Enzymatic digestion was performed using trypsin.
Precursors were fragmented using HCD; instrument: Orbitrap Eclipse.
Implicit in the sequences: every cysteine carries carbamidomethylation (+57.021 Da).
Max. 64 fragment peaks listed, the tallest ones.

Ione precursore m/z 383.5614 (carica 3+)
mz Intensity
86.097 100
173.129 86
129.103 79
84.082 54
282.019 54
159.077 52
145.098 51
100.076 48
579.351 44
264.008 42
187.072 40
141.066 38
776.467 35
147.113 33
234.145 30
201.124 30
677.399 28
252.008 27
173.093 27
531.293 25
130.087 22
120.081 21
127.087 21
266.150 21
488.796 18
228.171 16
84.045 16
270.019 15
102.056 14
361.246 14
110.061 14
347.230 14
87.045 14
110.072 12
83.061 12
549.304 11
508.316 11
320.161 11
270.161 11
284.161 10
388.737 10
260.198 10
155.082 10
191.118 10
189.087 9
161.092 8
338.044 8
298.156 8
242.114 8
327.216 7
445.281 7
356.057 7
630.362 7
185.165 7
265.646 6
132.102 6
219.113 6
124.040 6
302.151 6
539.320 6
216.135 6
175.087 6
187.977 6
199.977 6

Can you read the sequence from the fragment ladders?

Charge 3+ and m/z 383.5614 put the neutral mass of the precursor at 1147.662 Da.

y ladder, starting at 19.018 for water plus a proton, read from the C-terminus:
y1 147.113: +128.095 = K
y2 234.145: +87.032 = S
y3 347.230: +113.085 = L/I
y 549.304: +202.074 = maybe A + M, or D + S; order not shown
y 677.399: +128.095 = K
y 776.467: +99.068 = V
Intact peptide (MH+) less the final y ion: 372.20 = an unresolved gap

Partial sequence: [372.20 Da]VK[202.074 Da]LSK. Read L as L or I.

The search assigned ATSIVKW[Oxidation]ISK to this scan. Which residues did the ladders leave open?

ATSI accounts for the 372.20 gap (calc. 372.201).
W[Oxidation] accounts for the 202.074 gap (calc. 202.074).
Total: 1147.660 Da calculated, 1147.662 Da from the precursor.

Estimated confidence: 90%
Peaks accounted for: K-NH3 immonium at 84.082, L/I immonium at 86.097, y1-H2O at 129.103, y1-NH3 at 130.087, a2 at 145.098, y1 at 147.113, b2-H2O at 155.082, b2 at 173.093, y2-H2O at 216.135, y2 at 234.145, b3-H2O at 242.114, y4-H2O²⁺ at 266.150, y3 at 347.230, y6²⁺ at 388.737, y7²⁺ at 445.281, y8²⁺ at 488.796, y4-H2O at 531.293, y9²⁺ at 539.320, y4 at 549.304, y5 at 677.399, y6 at 776.467